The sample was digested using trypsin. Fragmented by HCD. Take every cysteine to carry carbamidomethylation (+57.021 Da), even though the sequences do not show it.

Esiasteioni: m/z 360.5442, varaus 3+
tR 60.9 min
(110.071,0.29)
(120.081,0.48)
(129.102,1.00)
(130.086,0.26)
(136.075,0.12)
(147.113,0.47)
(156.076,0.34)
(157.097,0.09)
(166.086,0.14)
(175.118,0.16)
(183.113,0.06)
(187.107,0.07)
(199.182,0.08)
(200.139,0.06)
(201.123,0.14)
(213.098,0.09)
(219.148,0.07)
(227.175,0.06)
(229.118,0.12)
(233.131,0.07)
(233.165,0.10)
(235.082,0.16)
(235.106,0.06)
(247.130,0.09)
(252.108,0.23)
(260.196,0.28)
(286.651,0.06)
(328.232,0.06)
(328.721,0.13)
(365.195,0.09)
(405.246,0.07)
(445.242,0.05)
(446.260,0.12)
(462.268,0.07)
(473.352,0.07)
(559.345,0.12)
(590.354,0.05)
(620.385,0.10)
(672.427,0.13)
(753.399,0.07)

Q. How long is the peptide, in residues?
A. It has 10 residues.

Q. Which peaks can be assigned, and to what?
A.
imm H	110.071
a2	129.102
y1-NH3	130.086
y1	147.113
b2	157.097
int(LL-CO)	199.182
int(LL)	227.175
int(NH)	252.108
y2	260.196
int(NHL)	365.195
y7 2+	405.246
y4	446.260
y8 2+	462.268
y5	559.345
y6	672.427

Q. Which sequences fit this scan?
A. GVNHLLGELK
Estimated confidence: 99%

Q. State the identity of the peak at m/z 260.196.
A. The signal at m/z 260.196 corresponds to y2, namely the last 2 residues (LK), charge 1+.

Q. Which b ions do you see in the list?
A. b2.

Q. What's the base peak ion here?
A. The signal at m/z 129.102 corresponds to a2, namely the first 2 residues (GV), charge 1+, minus CO.

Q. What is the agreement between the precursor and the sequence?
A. By calculation the m/z is 360.5451, which means an error of -2.5 ppm.